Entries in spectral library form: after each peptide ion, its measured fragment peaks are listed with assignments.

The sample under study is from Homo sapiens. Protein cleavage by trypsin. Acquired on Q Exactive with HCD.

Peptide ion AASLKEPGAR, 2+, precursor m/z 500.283
<peaks>
110.072/16
112.087/5 "immonium R-NH3"
113.071/3
115.087/20 "a(2)"
116.071/3
120.081/4
129.094/3
129.103/70
130.087/6
136.076/14
143.082/20 "b(2)"
147.113/11
155.081/5 "int PG"
157.097/9
157.109/4 "y(1)-H2O"
158.092/8 "y(1)-NH3"
173.092/10
173.129/15
175.119/54 "y(1)"
185.093/13
199.181/6
201.087/4
212.103/19 "b(3)-H2O"
226.119/4 "int PGA"
226.155/5
230.114/20 "b(3)"
240.135/3
242.186/4 "int LK"
244.166/9
247.640/15
261.637/11
290.148/16
294.665/17
297.192/5
303.178/5 "y(3)"
315.202/4
318.659/11
325.184/4 "b(4)-H2O"
329.188/5 "y(6)²⁺"
383.202/15 "y(4)-NH3"
400.231/100 "y(4)"
429.249/9 "y(8)²⁺"
437.215/4
440.254/9
443.243/3
456.256/4 "y(9)-NH3²⁺"
458.259/3 "int SLKE"
464.767/4 "y(9)²⁺"
480.258/3
491.279/5 "precursor-H2O²⁺"
511.263/11 "y(5)-H2O"
524.247/16
529.274/34 "y(5)"
626.349/6
642.321/3
657.369/43 "y(6)"
665.409/6
686.322/5
757.354/5
770.451/11 "y(7)"
774.421/4
823.366/4
844.453/4
857.489/12 "y(8)"
</peaks>
Chance of being right: 0.99

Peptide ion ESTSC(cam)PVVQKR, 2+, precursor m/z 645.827
<peaks>
129.103/9
133.043/10 "immonium C(cam)"
139.050/2
143.082/2
143.118/2
147.113/2
153.066/3
161.092/2
169.134/5 "int PV-CO"
171.076/12
175.119/18 "y(1)"
181.061/5
189.087/6 "a(2)"
197.129/6 "int PV"
199.072/11 "b(2)-H2O"
200.140/5 "int VQ-CO"
201.124/7
217.082/5 "b(2)"
228.135/5 "int VQ"
240.098/2
240.134/4
248.070/3 "int SC(cam)"
254.114/4
257.125/3
274.188/6
282.109/6
286.187/2 "y(2)-NH3"
296.198/2 "int PVV"
300.119/9 "b(3)-H2O"
303.215/6 "y(2)"
323.135/2
328.162/3
331.107/3
341.148/2
351.131/8
363.733/10 "y(6)²⁺"
369.142/9
377.114/2
382.208/2
386.165/2
387.152/6 "b(4)-H2O"
393.231/2
424.255/2 "int PVVQ"
431.274/11 "y(3)"
434.746/2
435.241/3 "y(7)-NH3²⁺"
443.751/6 "y(7)²⁺"
473.274/5
513.315/4 "y(4)-NH3"
521.289/3
530.341/16 "y(4)"
531.338/2
537.791/2 "y(9)²⁺"
552.353/4 "int PVVQK"
556.805/4
606.342/6
629.412/5 "y(5)"
636.822/3 "precursor-H2O²⁺"
709.438/5 "y(6)-NH3"
726.462/100 "y(6)"
785.450/12
886.491/13 "y(7)"
973.526/10 "y(8)"
1074.573/6 "y(9)"
</peaks>
Chance of being right: 0.99

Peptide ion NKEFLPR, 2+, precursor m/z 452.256
<peaks>
110.072/12
112.087/4 "immonium R-NH3"
115.087/5
120.081/7 "immonium F"
129.066/2
129.103/76
130.086/3
136.076/41
139.087/3
140.082/5
143.119/2
147.113/4
156.113/4
158.093/6 "y(1)-NH3"
159.076/3
175.119/47 "y(1)"
178.087/4
183.114/3
184.108/20
185.166/3
187.072/4
187.144/3
198.124/6
205.099/5
209.092/57
209.111/3
212.139/3
213.124/3
222.124/3
223.108/12
226.119/29 "b(2)-NH3"
240.135/14
243.145/14 "b(2)"
255.145/50 "y(2)-NH3"
268.130/12
272.172/28 "y(2)"
277.119/5 "int EF"
278.113/3
284.173/7
319.141/4
338.133/4
355.160/6 "b(3)-NH3"
372.188/12 "b(3)"
385.256/17 "y(3)"
395.235/6 "y(6)²⁺"
399.227/4
400.228/36
412.712/3
532.326/94 "y(4)"
542.312/4
643.353/6 "y(5)-H2O"
652.338/6
661.368/100 "y(5)"
740.377/4
</peaks>
Chance of being right: 0.99

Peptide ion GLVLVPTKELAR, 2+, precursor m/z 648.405
<peaks>
115.087/2
120.081/42
129.102/21
130.087/3
133.087/3
136.076/12
141.102/4
143.118/14 "a(2)"
147.112/3
157.133/8 "int LA-CO"
161.768/3
165.103/6
169.097/4
171.113/24 "b(2)"
175.119/16 "y(1)"
178.087/4
185.129/14 "int LA"
185.165/7 "int LV-CO"
204.133/5
213.086/4
213.160/7 "int LV"
225.160/14
233.165/13
244.165/4
259.108/5
261.160/8
270.181/75 "b(3)"
270.208/4
276.134/7
287.175/4
293.202/3
301.186/4
324.229/4
327.203/5 "int PTK"
332.197/19
355.269/13 "a(4)"
359.239/5 "y(3)"
369.250/6
383.263/25 "b(4)"
407.740/6 "y(7)²⁺"
408.246/7
664.346/7
717.424/5 "y(6)"
733.350/5
762.335/4
777.418/6
814.479/100 "y(7)"
891.518/5
913.550/7 "y(8)"
1026.633/6 "y(9)"
</peaks>
Chance of being right: 0.99

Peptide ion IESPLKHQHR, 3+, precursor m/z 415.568
<peaks>
110.072/36 "immonium H"
112.087/5 "immonium R-NH3"
115.087/4
116.071/4
120.081/4
127.086/5
129.094/6
129.103/80
130.087/8
147.113/10
155.082/7
157.097/28 "int SP-CO"
158.092/6 "y(1)-NH3"
175.119/74 "y(1)"
181.063/4
183.149/11 "int PL-CO"
185.092/22 "int SP"
197.129/5
211.145/9 "int PL"
215.139/47 "a(2)"
231.125/10
240.136/5
243.134/11 "b(2)"
289.151/9 "y(4)²⁺"
312.179/23 "y(2)"
313.178/6
344.978/7
353.200/18 "y(5)²⁺"
423.220/6
440.237/30 "y(3)"
446.240/7
458.268/39 "y(7)²⁺"
501.784/10 "y(8)²⁺"
557.298/10 "y(9)-H2O²⁺"
577.296/100 "y(4)"
705.391/36 "y(5)"
818.466/9
</peaks>
Chance of being right: 0.99

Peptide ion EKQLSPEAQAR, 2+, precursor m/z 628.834
<peaks>
110.072/18
129.103/100
130.087/12
147.113/10
157.109/9 "y(1)-H2O"
175.119/52 "y(1)"
183.077/9
222.124/24
240.135/71 "b(2)-H2O"
386.206/17 "b(3)"
564.787/14
566.927/15
671.348/95 "y(6)"
714.387/17
758.383/65 "y(7)"
871.470/17 "y(8)"
999.529/26 "y(9)"
</peaks>
Chance of being right: 0.99